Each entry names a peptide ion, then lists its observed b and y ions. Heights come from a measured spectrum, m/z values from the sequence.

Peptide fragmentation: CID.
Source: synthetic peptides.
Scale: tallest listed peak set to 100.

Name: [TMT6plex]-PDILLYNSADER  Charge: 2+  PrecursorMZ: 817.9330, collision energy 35
> 304.16 59.0 [y2]
> 419.19 1.0 [y3]
> 442.25 99.0 [b2]
> 490.23 1.0 [y4]
> 555.33 33.0 [b3]
> 577.26 5.0 [y5]
> 668.42 38.0 [b4]
> 691.30 11.0 [y6]
> 781.50 42.0 [b5]
> 854.36 22.0 [y7]
> 944.57 23.0 [b6]
> 967.45 23.0 [y8]
> 1058.61 13.0 [b7]
> 1080.53 27.0 [y9]
> 1145.64 6.0 [b8]
> 1193.62 72.0 [y10]
> 1216.68 5.0 [b9]
> 1308.64 3.0 [y11]
> 1331.70 100.0 [b10]
> 1460.75 14.0 [b11]

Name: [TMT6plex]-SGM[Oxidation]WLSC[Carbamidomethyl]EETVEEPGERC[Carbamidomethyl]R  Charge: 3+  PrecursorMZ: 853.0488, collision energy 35
> 387.69 71.4 [y6(2+)]
> 452.21 28.6 [y7(2+)]
> 820.42 100.0 [b5]
> 825.85 57.1 [y13(2+)]

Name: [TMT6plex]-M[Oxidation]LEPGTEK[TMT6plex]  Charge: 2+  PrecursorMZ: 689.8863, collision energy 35
> 376.28 14.0 [y1]
> 377.21 9.0 [b1]
> 490.29 6.0 [b2]
> 505.32 6.0 [y2]
> 606.37 4.0 [y3]
> 619.33 53.0 [b3]
> 663.39 3.0 [y4]
> 760.44 100.0 [y5]
> 773.41 1.0 [b5]
> 874.45 2.0 [b6]
> 889.48 10.0 [y6]
> 1002.57 16.0 [y7]
> 1003.50 11.0 [b7]

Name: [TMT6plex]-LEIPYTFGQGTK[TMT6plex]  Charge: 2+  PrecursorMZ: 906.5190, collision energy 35
> 343.25 11.0 [b1]
> 376.28 6.0 [y1]
> 472.30 68.0 [b2]
> 477.32 2.0 [y2]
> 534.34 7.0 [y3]
> 585.38 45.0 [b3]
> 614.33 3.0 [y9(2+)]
> 662.40 3.0 [y4]
> 682.43 2.0 [b4]
> 719.42 14.0 [y5]
> 845.50 6.0 [b5]
> 866.49 12.0 [y6]
> 946.54 4.0 [b6]
> 967.54 9.0 [y7]
> 1093.61 4.0 [b7]
> 1130.60 4.0 [y8]
> 1150.63 2.0 [b8]
> 1227.66 100.0 [y9]
> 1278.69 4.0 [b9]
> 1335.71 1.0 [b10]
> 1340.74 14.0 [y10]
> 1436.76 2.0 [b11]
> 1469.78 7.0 [y11]

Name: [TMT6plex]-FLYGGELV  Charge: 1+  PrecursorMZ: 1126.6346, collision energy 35
> 377.24 11.0 [b1]
> 490.32 21.0 [b2]
> 653.39 27.0 [b3]
> 710.41 15.0 [b4]
> 750.40 2.0 [y7]
> 767.43 14.0 [b5]
> 896.47 100.0 [b6]
> 1009.56 88.0 [b7]

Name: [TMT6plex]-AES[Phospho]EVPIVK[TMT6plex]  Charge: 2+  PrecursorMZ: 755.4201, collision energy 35
> 301.21 3.0 [b1]
> 343.24 2.0 [y4(2+)]
> 376.28 29.0 [y1]
> 430.25 13.0 [b2]
> 457.30 3.0 [y6(2+)]
> 475.34 13.0 [y2]
> 540.80 2.0 [y7(2+)]
> 588.43 4.0 [y3]
> 597.25 3.0 [b3]
> 605.32 2.0 [y8(2+)]
> 685.48 100.0 [y4]
> 726.29 22.0 [b4]
> 784.55 16.0 [y5]
> 825.36 48.0 [b5]
> 913.59 16.0 [y6]
> 1035.50 6.0 [b7]
> 1080.59 4.0 [y7]
> 1134.56 10.0 [b8]
> 1209.63 1.0 [y8]

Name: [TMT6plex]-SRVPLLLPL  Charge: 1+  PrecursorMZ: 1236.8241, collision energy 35
> 455.32 1.9 [y4]
> 473.30 35.2 [b2]
> 572.37 18.5 [b3]
> 665.46 1.9 [y6]
> 669.42 1.9 [b4]
> 764.53 3.7 [y7]
> 782.51 18.5 [b5]
> 895.59 55.6 [b6]
> 920.63 13.0 [y8]
> 1008.68 100.0 [b7]
> 1105.73 25.9 [b8]

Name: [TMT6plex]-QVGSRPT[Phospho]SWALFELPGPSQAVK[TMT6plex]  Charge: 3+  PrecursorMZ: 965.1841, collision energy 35
> 358.23 2.0 [b1]
> 376.28 22.0 [y1]
> 379.23 1.0 [b5(2+)]
> 381.24 2.0 [y5(2+)]
> 427.76 3.0 [b6(2+)]
> 429.77 5.0 [y6(2+)]
> 457.30 4.0 [b2]
> 458.28 4.0 [y7(2+)]
> 475.34 6.0 [y2]
> 506.80 26.0 [y8(2+)]
> 514.32 3.0 [b3]
> 546.38 8.0 [y3]
> 561.78 2.0 [b8(2+)]
> 563.35 8.0 [y9(2+)]
> 601.35 5.0 [b4]
> 627.87 3.0 [y10(2+)]
> 654.82 9.0 [b9(2+)]
> 674.44 4.0 [y4]
> 690.34 18.0 [b10(2+)]
> 701.40 13.0 [y11(2+)]
> 746.88 22.0 [b11(2+)]
> 757.45 10.0 [b5]
> 757.94 7.0 [y12(2+)]
> 761.47 7.0 [y5]
> 793.46 6.0 [y13(2+)]
> 820.41 14.0 [b12(2+)]
> 854.50 6.0 [b6]
> 858.52 17.0 [y6]
> 884.93 43.0 [b13(2+)]
> 886.50 12.0 [y14(2+)]
> 915.55 19.0 [y7]
> 930.02 25.0 [y15(2+)]
> 941.48 69.0 [b14(2+)]
> 990.00 3.0 [b15(2+)]
> 1012.60 100.0 [y8]
> 1018.51 10.0 [b16(2+)]
> 1020.52 3.0 [y16(2+)]
> 1035.52 6.0 [b7]
> 1069.05 5.0 [y17(2+)]
> 1110.56 3.0 [b18(2+)]
> 1122.55 3.0 [b8]
> 1125.68 16.0 [y9]
> 1147.10 3.0 [y18(2+)]
> 1174.59 5.0 [b19(2+)]
> 1190.62 2.0 [y19(2+)]
> 1210.10 6.0 [b20(2+)]
> 1219.13 4.0 [y20(2+)]
> 1254.73 6.0 [y10]
> 1259.64 13.0 [b21(2+)]
> 1268.66 7.0 [y21(2+)]
> 1308.63 2.0 [b9]
> 1379.67 2.0 [b10]
> 1401.79 8.0 [y11]
> 1492.75 2.0 [b11]
> 1514.88 4.0 [y12]
> 1585.92 3.0 [y13]
> 1768.86 1.0 [b13]
> 1771.99 6.0 [y14]
> 1881.95 4.0 [b14]

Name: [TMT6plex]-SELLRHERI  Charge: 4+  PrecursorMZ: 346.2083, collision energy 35
> 275.17 5.0 [y6(3+)]
> 277.66 2.0 [y4(2+)]
> 288.20 2.0 [y2]
> 312.86 36.0 [y7(3+)]
> 317.20 7.0 [b1]
> 322.53 7.0 [b6(3+)]
> 355.71 22.0 [y5(2+)]
> 412.25 100.0 [y6(2+)]
> 414.76 3.0 [b5(2+)]
> 417.25 10.0 [y3]
> 446.24 32.0 [b2]
> 468.79 33.0 [y7(2+)]
> 483.29 1.0 [b6(2+)]
> 554.30 1.0 [y4]
> 559.33 3.0 [b3]

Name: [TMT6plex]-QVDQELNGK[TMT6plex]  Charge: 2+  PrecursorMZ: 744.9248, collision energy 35
> 330.72 11.0 [y4(2+)]
> 358.23 26.0 [b1]
> 376.28 7.0 [y1]
> 433.30 70.0 [y2]
> 457.30 13.0 [b2]
> 547.34 12.0 [y3]
> 572.32 100.0 [b3]
> 660.42 24.0 [y4]
> 700.38 14.0 [b4]
> 789.47 6.0 [y5]
> 829.43 24.0 [b5]
> 917.53 49.0 [y6]
> 942.51 21.0 [b6]
> 1032.55 15.0 [y7]
> 1056.55 7.0 [b7]
> 1113.57 3.0 [b8]
> 1131.62 19.0 [y8]

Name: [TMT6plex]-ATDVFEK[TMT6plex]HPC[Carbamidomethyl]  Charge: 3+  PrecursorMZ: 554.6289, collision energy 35
> 179.05 8.0 [y1]
> 276.10 53.0 [y2]
> 301.21 1.0 [b1]
> 385.71 7.0 [y4(2+)]
> 413.16 4.0 [y3]
> 450.23 3.0 [y5(2+)]
> 517.28 23.0 [b3]
> 523.77 4.0 [y6(2+)]
> 573.30 15.0 [y7(2+)]
> 616.35 9.0 [b4]
> 625.36 30.0 [b7(2+)]
> 681.34 2.0 [y9(2+)]
> 693.89 100.0 [b8(2+)]
> 763.42 3.0 [b5]
> 770.42 2.0 [y4]
> 892.46 6.0 [b6]

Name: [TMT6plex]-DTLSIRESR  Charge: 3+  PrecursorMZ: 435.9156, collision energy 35
> 175.12 4.0 [y1]
> 262.15 56.0 [y2]
> 274.15 1.0 [y4(2+)]
> 330.69 4.0 [y5(2+)]
> 345.20 23.0 [b1]
> 374.21 3.0 [y6(2+)]
> 391.19 9.0 [y3]
> 430.75 8.0 [y7(2+)]
> 446.24 10.0 [b2]
> 458.28 14.0 [b6(2+)]
> 481.27 64.0 [y8(2+)]
> 522.80 100.0 [b7(2+)]
> 559.33 15.0 [b3]
> 566.31 13.0 [b8(2+)]
> 646.36 12.0 [b4]
> 759.45 2.0 [b5]

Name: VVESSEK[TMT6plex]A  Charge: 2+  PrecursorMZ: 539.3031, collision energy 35
> 199.14 10.0 [b2]
> 328.19 12.0 [b3]
> 332.20 2.0 [y4(2+)]
> 375.71 1.0 [y5(2+)]
> 415.22 10.0 [b4]
> 440.23 31.0 [y6(2+)]
> 447.31 37.0 [y2]
> 489.77 4.0 [y7(2+)]
> 494.78 100.0 [b7(2+)]
> 502.25 15.0 [b5]
> 576.36 23.0 [y3]
> 631.29 14.0 [b6]
> 663.39 17.0 [y4]
> 750.42 32.0 [y5]
> 879.46 31.0 [y6]